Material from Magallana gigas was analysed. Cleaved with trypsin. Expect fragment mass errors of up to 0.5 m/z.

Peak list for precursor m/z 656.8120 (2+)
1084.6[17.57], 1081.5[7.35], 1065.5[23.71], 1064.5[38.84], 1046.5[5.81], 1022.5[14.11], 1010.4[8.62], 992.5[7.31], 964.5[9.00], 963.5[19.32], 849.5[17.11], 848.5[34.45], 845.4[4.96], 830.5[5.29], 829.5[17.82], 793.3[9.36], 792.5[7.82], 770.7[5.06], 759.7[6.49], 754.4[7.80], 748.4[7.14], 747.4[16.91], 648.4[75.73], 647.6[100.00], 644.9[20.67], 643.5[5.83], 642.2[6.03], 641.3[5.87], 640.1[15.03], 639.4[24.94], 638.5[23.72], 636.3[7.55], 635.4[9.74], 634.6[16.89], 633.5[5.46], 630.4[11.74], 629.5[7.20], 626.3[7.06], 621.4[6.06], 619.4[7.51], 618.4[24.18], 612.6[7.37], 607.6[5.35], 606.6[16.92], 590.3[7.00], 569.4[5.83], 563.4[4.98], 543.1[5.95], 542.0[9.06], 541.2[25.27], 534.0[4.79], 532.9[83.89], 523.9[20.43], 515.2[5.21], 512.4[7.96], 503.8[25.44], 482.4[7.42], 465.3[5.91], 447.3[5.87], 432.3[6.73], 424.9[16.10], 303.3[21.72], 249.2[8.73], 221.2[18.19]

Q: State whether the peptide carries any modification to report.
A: No, none.

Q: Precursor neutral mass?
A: Applying (m/z − 1.00728) × 2 yields 1311.609 Da.

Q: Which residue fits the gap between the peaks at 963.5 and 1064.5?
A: Peak-to-peak difference 101.0; matches threonine (T), residue mass 101.0.

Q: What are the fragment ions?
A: 303.3 = y2, 432.3 = y3, 618.4 = y4, 747.4 = y5, 848.5 = y6, 424.9 = y6++, 963.5 = y7, 482.4 = y7++, 1064.5 = y8, 532.9 = y8++, 606.6 = y9++, 249.2 = b2, 465.3 = b4, 1010.4 = b8, 1046.5 = y8-H2O, 523.9 = y8-H2O++, 447.3 = b4-H2O, 992.5 = b8-H2O, 221.2 = a2, 647.6 = parent-H2O++, 619.4 = y4 isotope, 748.4 = y5 isotope, 849.5 = y6 isotope, 964.5 = y7 isotope, 1065.5 = y8 isotope

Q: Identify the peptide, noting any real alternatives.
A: TFTDTEWEKR
Probability correct: 99%